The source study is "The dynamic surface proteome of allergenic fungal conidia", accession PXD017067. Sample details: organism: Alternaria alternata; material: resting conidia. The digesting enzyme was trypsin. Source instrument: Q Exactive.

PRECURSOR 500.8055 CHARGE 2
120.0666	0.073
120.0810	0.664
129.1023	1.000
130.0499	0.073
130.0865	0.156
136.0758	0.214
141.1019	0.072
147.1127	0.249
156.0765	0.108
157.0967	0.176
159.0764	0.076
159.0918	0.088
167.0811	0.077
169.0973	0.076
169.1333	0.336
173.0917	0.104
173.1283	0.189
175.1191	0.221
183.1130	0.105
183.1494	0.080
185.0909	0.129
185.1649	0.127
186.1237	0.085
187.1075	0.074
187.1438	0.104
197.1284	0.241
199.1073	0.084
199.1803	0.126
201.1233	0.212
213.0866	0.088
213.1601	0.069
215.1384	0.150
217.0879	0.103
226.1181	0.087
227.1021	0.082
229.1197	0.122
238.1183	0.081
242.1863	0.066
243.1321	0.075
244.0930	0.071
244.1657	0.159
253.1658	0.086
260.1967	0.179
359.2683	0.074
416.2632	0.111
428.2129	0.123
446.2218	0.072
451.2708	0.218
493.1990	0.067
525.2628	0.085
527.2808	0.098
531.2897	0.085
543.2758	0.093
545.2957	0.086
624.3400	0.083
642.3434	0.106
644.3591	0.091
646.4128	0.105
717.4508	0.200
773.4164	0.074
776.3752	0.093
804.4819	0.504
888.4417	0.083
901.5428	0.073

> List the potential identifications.
1. VPSASSLVIK | 0.99

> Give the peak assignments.
ion	m/z
y1-H2O	129.1023
y1-NH3	130.0865
y1	147.1127
a2	169.1333
b2	197.1284
y2-H2O	242.1863
y2	260.1967
y3	359.2683
y9++	451.2708
int(PSASSL)	543.2758
b7-H2O	624.3400
b7	642.3434
y6	646.4128
y7	717.4508
y8	804.4819
y9	901.5428

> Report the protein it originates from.
60S ribosomal protein L12 (AA0117_g1226, A0A177DYG5, Alternaria alternata), residues 74 to 83; number of other genes with the same peptide: 3.

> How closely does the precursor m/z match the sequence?
The theoretical value, m/z 500.8055, yields a relative error of 0.0 ppm.

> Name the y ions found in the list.
y1, y2, y3, y6, y7, y8 and y9.